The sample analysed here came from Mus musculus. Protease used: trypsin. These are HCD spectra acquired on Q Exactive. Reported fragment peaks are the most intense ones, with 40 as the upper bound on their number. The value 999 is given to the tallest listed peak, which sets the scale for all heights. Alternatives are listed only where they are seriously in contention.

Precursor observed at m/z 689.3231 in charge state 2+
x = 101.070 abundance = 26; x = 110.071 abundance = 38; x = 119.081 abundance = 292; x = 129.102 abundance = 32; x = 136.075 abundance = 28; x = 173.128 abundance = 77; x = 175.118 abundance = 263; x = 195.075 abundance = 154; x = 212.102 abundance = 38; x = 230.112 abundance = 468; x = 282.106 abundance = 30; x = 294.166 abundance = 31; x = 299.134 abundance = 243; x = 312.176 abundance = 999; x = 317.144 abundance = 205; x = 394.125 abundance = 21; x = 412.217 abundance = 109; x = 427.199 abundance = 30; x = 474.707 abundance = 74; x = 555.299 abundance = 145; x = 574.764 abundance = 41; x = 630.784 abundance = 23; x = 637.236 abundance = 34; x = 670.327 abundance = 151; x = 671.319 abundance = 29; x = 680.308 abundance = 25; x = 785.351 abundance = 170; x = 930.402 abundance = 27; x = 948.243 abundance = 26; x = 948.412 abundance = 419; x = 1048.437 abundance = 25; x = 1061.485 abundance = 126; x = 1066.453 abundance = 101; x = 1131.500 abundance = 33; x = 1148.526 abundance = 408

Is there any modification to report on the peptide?
Yes; deamidation on N9.

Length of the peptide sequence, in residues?
11 amino acid residues.

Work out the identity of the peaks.
  175.118 y1
  312.176 y2
  427.199 y3
  555.299 y4
  670.327 y5
  785.351 y6
  948.412 y7
  474.707 y7^2+
  1061.485 y8
  1148.526 y9
  574.764 y9^2+
  230.112 b2
  317.144 b3
  1066.453 b9
  294.166 y2-18
  930.402 y7-18
  1131.500 y9-17
  212.102 b2-18
  299.134 b3-18
  412.217 b4-18
  1048.437 b9-18
  680.308 precursor-18^2+
  394.125 int YDD
  101.070 imm(Q)
  110.071 imm(H)
  136.075 imm(Y)

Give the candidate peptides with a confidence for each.
TQSIYDDKN[+0.9840]HR [confident]